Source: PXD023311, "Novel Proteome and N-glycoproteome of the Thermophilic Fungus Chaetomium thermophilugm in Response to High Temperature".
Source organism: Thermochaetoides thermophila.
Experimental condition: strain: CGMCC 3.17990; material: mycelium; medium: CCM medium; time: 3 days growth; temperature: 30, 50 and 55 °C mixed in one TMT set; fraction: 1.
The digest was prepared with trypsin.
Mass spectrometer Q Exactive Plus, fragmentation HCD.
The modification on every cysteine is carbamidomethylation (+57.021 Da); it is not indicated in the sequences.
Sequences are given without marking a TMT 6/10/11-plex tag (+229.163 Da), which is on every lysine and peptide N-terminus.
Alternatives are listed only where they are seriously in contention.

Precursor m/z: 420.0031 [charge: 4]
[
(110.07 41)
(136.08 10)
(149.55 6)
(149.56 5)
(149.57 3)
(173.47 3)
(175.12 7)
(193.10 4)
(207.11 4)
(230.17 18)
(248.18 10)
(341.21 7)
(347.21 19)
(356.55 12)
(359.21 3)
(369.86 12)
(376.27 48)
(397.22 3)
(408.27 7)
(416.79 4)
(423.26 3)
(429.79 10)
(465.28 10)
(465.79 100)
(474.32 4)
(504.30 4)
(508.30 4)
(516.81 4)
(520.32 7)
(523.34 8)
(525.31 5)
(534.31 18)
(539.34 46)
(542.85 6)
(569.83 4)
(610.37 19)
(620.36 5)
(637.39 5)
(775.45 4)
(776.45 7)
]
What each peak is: {"y1": 376.27, "y2": 539.34, "y3": 610.37, "b1": 359.21, "b3^2": 408.27, "b4^2": 465.79, "b5^2": 534.31, "b5^3": 356.55, "b6^2": 569.83, "b5-18^2": 525.31, "imm H": 110.07, "imm Y": 136.08, "tag ion": 230.17}
Likeliest peptide: EVKDHAYK
Assignment confidence: very high
PTMs: only the fixed ones
Molecular formula: C68[13C]12H128N15[15N]3O20
Theoretical neutral mass: 1675.9866 Da
Precursor mass error: -2.0 ppm
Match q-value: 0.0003
Protein's organism: Chaetomium thermophilum
Measured neutral mass: 1675.983 Da
Residues the ladder does not order: V2-K3